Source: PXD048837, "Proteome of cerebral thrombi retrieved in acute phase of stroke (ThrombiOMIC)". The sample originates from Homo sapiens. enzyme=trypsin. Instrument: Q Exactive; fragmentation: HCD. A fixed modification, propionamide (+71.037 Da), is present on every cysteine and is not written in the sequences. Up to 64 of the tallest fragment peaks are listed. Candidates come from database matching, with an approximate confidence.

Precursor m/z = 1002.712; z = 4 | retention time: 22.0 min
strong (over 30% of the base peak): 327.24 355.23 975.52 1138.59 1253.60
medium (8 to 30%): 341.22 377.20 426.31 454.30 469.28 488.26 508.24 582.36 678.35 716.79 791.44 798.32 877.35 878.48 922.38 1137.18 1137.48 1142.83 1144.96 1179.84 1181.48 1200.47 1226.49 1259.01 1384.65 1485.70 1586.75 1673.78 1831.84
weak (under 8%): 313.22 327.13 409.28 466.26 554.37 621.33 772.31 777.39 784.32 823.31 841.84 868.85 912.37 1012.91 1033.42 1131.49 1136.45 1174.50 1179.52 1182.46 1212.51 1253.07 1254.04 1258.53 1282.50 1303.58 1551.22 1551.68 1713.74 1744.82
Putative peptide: LAGIVQPNDGQCHVGSDNHYSASTTMDYPSLGLMTEK
Confidence in the match: near certain, 99%
Elemental formula: C169H263N47O60S3; Monoisotopic mass: 4006.8136 Da; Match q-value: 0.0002; Source protein: Integrin beta-3 (ITGB3, P05106); Observed mass: 4006.819 Da; Residues the ladder does not order: L1-I4, P7-Y20, P29-S30, T35-K37
Peak labels: 377.20: y3+, 508.24: y4+, 621.33: y5+, 678.35: y6+, 791.44: y7+, 975.52: y9+, 488.26: y9++, 1138.59: y10+, 1253.60: y11+, 1384.65: y12+, 1485.70: y13+, 1586.75: y14+, 1673.78: y15+, 1744.82: y16+, 1831.84: y17+, 1713.74: y31++, 1142.83: y31+++, 355.23: b4+, 454.30: b5+, 582.36: b6+, 1303.58: b25-H2O++, 327.24: a4+, 426.31: a5+, 554.37: a6+, 327.13: int PND, 341.22: int IVQ